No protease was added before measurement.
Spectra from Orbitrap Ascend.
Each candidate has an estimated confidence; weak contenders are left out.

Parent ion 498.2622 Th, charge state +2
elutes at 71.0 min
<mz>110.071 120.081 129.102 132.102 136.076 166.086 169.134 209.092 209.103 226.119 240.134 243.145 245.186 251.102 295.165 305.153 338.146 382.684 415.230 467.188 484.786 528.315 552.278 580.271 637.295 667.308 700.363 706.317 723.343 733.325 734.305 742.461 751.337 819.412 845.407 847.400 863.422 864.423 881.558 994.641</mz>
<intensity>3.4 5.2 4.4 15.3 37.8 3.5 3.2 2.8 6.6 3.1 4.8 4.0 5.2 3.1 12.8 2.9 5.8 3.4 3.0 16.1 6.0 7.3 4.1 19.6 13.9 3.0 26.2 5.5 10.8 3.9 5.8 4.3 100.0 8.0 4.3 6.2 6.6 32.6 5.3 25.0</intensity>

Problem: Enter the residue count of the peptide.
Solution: A total of 9 residues.

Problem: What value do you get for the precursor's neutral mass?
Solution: Neutral mass = 2 × (m/z − 1.00728) = 994.510 Da.

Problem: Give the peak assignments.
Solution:
110.071,immonium H
132.102,y1
209.103,b2
245.186,y2
338.146,b3
467.188,b4
552.278,a5
580.271,b5
637.295,b6
723.343,a7
733.325,b7-H2O
734.305,b7-NH3
751.337,b7
847.400,b8-NH3
864.423,b8

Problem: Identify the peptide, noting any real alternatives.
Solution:
1. AHEEIGNIL (firm, 99%)